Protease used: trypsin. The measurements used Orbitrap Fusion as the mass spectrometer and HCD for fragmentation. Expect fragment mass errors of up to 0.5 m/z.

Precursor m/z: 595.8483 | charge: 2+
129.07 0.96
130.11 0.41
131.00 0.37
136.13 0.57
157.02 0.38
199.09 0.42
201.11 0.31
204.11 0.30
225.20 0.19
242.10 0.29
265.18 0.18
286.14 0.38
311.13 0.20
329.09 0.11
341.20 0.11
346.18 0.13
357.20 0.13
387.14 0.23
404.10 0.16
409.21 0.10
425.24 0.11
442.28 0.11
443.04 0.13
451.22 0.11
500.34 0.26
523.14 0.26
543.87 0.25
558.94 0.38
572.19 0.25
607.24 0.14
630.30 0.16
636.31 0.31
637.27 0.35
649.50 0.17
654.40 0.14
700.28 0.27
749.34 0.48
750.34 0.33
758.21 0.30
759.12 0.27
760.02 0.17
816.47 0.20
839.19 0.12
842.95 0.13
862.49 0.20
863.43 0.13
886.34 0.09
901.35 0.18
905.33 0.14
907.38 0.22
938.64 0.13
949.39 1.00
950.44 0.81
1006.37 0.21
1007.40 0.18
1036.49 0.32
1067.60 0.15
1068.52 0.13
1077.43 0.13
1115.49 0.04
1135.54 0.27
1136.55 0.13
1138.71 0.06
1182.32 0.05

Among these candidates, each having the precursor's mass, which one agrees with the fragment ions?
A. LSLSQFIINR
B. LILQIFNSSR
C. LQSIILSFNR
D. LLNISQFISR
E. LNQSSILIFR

C
Tally of matched b and y ions: 2 for A, 2 for B, 9 for C, 3 for D and 2 for E.

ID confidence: 0.99
Peak labels:
- y1-18, 157.02
- b2, 242.10
- b3-18, 311.13
- b3, 329.09
- b4-17, 425.24
- b4, 442.28
- y4, 523.14
- y5, 636.31
- y6, 749.34
- y7, 862.49
- y7 13C, 863.43
- y8, 949.39
- y9, 1077.43